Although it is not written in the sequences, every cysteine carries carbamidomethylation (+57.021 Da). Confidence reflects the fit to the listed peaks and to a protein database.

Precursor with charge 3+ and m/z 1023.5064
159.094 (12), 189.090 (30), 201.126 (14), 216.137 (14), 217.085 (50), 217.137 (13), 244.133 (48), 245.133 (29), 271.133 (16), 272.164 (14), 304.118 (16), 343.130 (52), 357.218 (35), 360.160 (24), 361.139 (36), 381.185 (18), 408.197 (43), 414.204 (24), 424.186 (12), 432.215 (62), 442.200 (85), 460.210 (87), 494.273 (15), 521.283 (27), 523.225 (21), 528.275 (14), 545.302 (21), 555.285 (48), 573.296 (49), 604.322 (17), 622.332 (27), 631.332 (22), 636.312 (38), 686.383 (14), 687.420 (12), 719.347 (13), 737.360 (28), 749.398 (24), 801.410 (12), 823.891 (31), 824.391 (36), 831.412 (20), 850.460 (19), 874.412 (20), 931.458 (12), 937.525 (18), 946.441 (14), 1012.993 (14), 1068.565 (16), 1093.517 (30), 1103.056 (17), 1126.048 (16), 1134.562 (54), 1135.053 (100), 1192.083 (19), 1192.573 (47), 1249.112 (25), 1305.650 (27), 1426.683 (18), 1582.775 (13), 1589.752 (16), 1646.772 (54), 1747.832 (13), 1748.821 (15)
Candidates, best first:
  SESGVIIDPFYLTPDNQVFDAEHLM(ox)SK, probability 0.99
Elemental formula: C137H206N32O46S
Calculated mass: 3067.4485 Da
Mass error: +15.9 ppm
Bonds covered: 16 of 26
Precursor neutral mass: 3067.497 Da
Order not shown by the fragments: S1-E2, P9-L12, P14-Q17, A21-E22, M25-K27
Labelled peaks: a2 (189.090), y2-H2O (216.137), b2 (217.085), PF-CO internal (217.137), SGV internal (244.133), PF internal (245.133), b3 (304.118), b4-H2O (343.130), SGVI internal (357.218), DPF internal (360.160), b4 (361.139), y3 (381.185), PFY internal (408.197), a5 (432.215), b5-H2O (442.200), b5 (460.210), y4 (494.273), PFYL internal (521.283), DPFY internal (523.225), a6 (545.302), b6-H2O (555.285), b6 (573.296), PFYLT internal (622.332), y5 (631.332), b7 (686.383), b8 (801.410), y14++ (823.891), y14++ isotope (824.391), y7 (831.412), y15++ (874.412), y8 (946.441), y9 (1093.517), y19-NH3++ (1126.048), y19++ (1134.562), y10 (1192.573), y14-CH4SO (1582.775), y14 (1646.772), y15 (1747.832), y15 isotope (1748.821)
Apparently also in the isolation window: TVAWYDNEMSYTAQLVR (2+, m/z 1024.00): b2 (201.126), b3 (272.164), y6 (687.420), y8 (937.525), y9 (1068.565), y12 (1426.683), y13 (1589.752)

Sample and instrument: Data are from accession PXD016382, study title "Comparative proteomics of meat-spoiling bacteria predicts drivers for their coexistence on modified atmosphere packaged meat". The sample: material: bacterial cells; medium: meat simulation medium; time: exponential growth phase. The digestion used trypsin. MS instrument: Q Exactive HF-X | fragmentation: HCD.